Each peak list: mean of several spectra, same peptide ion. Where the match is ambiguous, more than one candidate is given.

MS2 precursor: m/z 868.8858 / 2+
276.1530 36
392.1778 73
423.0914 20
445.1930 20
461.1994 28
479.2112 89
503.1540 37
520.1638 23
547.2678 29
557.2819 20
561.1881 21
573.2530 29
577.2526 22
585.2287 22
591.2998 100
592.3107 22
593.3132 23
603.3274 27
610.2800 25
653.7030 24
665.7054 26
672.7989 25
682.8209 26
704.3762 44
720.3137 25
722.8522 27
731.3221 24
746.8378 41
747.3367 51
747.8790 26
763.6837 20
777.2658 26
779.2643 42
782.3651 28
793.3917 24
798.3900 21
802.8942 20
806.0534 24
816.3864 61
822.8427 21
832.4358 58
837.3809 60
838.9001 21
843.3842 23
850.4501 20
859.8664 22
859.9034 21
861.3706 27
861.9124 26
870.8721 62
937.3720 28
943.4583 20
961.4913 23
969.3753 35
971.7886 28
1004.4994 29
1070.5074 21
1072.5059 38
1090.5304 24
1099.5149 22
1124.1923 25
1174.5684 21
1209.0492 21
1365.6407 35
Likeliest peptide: EDQM(+15.99)QEQQLLSDEK
Reliability: confident
Calculated monoisotopic mass: 1735.7571 Da | Residues whose order the peaks leave open: E1-D2, Q5-E6, L10-D12, E13-K14
Labelled peaks: y5 (591.2998), y7 (832.4358), y12++ M+1 (747.3367), y6 (704.3762), y12++ (746.8378), y9-NH3 (1072.5059), y2 (276.1530), b8-CH4SO (969.3753), b6 (777.2658), y11++ (682.8209), b4 (520.1638), y5 M+1 (592.3107), precursor-H2O++ (859.8664), int. LSDE (445.1930), y8-NH3 (943.4583)

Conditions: Derived from Zea mays. Precursor fragmentation: CID.